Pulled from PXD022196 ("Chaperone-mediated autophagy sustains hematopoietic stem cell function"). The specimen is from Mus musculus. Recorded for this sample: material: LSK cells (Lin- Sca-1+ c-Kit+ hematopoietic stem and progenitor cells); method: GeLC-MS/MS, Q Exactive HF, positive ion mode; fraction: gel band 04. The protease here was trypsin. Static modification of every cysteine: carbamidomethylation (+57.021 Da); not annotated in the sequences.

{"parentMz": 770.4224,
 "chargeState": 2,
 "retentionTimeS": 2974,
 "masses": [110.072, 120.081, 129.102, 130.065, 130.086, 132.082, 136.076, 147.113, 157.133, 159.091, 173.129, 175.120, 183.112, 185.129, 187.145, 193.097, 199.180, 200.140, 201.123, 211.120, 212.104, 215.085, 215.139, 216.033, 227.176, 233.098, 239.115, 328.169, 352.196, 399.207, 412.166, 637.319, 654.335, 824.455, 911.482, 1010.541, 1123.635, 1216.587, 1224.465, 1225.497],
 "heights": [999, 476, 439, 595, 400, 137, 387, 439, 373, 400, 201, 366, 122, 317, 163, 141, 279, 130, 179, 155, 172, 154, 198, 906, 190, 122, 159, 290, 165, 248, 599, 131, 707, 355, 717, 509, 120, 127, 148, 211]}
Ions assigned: 157.133 a_2+, 175.120 y_1+, 185.129 b_2+, 352.196 y_3-NH3+, 399.207 b_4-H2O+, 637.319 y_6-NH3+, 654.335 y_6+, 824.455 y_8+, 911.482 y_9+, 1010.541 y_10+, 1123.635 y_11+
Top candidate: AIMTLVSGIPMGPPR
ID confidence: firm
Mods: none
Theoretical neutral mass: 1538.8313 Da
Precursor mass error: -0.7 ppm
Explained intensity: 31%
Taxon: Mus musculus
Residues the ladder does not order: A1-I2, M3-T4, G8-I9, P10-P14